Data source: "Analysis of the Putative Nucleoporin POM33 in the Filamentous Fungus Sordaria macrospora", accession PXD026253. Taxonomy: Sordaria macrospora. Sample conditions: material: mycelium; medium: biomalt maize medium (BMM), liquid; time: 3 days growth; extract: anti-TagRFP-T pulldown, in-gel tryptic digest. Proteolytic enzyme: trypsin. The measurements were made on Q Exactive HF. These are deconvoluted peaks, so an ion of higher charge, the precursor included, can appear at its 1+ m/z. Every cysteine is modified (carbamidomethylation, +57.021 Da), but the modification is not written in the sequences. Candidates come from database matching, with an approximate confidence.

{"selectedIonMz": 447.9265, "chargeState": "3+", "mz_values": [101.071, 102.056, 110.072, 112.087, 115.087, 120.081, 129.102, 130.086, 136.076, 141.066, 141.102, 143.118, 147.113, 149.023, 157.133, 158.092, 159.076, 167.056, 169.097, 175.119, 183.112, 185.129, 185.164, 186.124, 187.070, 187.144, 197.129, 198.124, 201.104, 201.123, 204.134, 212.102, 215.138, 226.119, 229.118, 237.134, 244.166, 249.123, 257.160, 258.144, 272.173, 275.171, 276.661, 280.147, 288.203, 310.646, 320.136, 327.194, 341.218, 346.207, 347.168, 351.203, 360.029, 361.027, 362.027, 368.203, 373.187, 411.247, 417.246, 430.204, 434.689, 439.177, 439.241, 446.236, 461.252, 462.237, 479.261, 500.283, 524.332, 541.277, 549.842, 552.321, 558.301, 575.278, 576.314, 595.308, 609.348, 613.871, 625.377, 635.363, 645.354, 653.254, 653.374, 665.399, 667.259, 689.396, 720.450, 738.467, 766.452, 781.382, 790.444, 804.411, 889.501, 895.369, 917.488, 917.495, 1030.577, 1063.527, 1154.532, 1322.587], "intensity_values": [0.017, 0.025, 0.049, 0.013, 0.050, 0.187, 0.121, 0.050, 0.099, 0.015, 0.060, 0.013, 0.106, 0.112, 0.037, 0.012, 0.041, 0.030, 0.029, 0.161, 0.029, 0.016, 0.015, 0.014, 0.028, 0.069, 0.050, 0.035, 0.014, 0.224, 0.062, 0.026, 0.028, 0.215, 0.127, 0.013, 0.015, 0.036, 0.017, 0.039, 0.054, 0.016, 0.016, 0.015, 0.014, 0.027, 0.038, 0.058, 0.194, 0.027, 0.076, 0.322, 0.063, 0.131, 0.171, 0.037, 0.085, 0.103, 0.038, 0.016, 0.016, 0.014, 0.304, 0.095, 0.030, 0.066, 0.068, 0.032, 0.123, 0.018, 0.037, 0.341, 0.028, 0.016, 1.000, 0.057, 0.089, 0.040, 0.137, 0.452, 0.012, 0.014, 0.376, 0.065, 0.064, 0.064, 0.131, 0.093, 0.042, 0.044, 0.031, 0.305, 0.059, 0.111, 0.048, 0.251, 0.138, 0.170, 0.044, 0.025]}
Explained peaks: 147.11 is y1 +K, 204.13 is y2 +G, 351.20 is y3 +F, 479.26 is y4 +Q, 576.31 is y5 +P, 689.40 is y6 +L, 790.44 is y7 +T, 368.20 is b4, 439.24 is b5 +A, 552.32 is b6 +L, 276.66 is b6^2+, 653.37 is b7 +T, 327.19 is b7^2+, 766.45 is b8 +L, 129.10 is y1-18, 130.09 is y1-17, 186.12 is y2-18, 461.25 is y4-18, 462.24 is y4-17, 280.15 is y5-17^2+, 237.13 is b2-17, 635.36 is b7-18, 411.25 is a5, 524.33 is a6, 625.38 is a7, 157.13 is internal AL-28, 185.13 is internal AL, 187.14 is internal LT-28, 197.13 is internal LT-18, 198.12 is internal PQ-28, 212.10 is internal PGG, 215.14 is internal LT, 226.12 is internal PQ, 373.19 is internal PQF, 101.07 is Imm-Q, 112.09 is Imm-R-17, 120.08 is Imm-F
Match: RPGGALTLPQFGK
Confidence: near certain, 99%
Monoisotopic mass: 1340.7565 Da
Bonds covered: 9 of 12
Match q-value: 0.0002
From protein: Dolichyl-phosphate-mannose--protein mannosyltransferase (SMACR_08483, A0A8S8ZXY6)
Protein positions: 266-278
Organism: Sordaria macrospora
Neutral mass: 1340.758 Da
Residues whose order the peaks leave open: R1-G4